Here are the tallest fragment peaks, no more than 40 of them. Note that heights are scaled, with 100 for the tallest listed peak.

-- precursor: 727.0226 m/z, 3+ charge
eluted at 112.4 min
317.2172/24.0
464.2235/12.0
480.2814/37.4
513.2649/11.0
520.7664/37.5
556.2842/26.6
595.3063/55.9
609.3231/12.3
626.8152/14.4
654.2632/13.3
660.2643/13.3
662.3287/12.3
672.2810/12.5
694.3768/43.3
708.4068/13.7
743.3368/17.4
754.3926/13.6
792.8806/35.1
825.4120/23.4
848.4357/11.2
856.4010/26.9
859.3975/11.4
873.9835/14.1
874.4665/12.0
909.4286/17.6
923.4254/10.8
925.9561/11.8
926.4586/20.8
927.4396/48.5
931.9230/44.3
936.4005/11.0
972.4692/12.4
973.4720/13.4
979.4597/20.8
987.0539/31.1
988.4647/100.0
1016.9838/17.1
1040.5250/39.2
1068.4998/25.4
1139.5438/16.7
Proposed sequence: EAQEN(deam)VALAIADQMVDYLGK
Probability: 50%
Alternative assignments: EAQ(deam)ENVALAIADQMVDYLGK [45%]
Measured neutral mass: 2178.046 Da
Explained peaks for the leading candidate: 317.2172 y3; 480.2814 y4; 595.3063 y5; 626.8152 y11++; 654.2632 b6-H2O; 662.3287 y12++; 672.2810 b6; 694.3768 y6; 754.3926 y14++; 825.4120 y7; 856.4010 b8; 909.4286 b9-H2O; 925.9561 y17++; 926.4586 y17++ 13C; 927.4396 b9; 1016.9838 y19-NH3++; 1040.5250 b10; 1068.4998 y9; 1139.5438 y10

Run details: Proteins were cut into peptides with trypsin. The instrument was LTQ Orbitrap Velos, and the fragmentation method was CID.